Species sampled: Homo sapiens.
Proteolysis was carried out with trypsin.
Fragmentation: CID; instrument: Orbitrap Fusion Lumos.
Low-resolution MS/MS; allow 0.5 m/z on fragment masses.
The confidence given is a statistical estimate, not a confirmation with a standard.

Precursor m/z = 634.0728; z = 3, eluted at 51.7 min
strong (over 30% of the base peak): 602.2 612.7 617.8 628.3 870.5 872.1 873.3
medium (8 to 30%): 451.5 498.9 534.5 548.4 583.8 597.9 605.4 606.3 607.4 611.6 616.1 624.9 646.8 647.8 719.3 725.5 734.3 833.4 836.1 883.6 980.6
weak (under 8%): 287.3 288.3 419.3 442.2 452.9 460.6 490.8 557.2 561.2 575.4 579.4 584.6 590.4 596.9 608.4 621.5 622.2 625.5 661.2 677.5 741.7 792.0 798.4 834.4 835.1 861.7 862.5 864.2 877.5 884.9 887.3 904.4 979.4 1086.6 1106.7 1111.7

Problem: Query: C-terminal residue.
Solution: K = lysine.

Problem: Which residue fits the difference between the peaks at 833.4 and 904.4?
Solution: With a residue mass of 71.0, alanine (A) matches the gap of 71.0.

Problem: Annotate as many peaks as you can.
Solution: 419.3 b1, 451.5 y1, 452.9 b6 2+, 498.9 y3 2+, 534.5 y4 2+, 583.8 y5 2+, 607.4 a3, 628.3 prec-H2O 3+, 725.5 b8 2+, 734.3 b4, 741.7 y8 2+, 833.4 b5, 834.4 b5 13C, 883.6 y2, 904.4 b6

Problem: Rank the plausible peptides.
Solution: (tmtpro)-NSEVVAIK(tmtpro)K(tmtpro) 99%

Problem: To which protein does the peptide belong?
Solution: Serine/threonine-protein kinase TAO2 (TAOK2, Q9UL54), residues 50 to 58.

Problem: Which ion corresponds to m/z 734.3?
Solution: The m/z 734.3 peak is b4, meaning the first 4 residues (NSEV), charge 1+.

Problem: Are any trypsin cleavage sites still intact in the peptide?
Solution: 1, after K8.

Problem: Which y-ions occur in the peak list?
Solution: y1, y2, y3, y4, y5 and y8.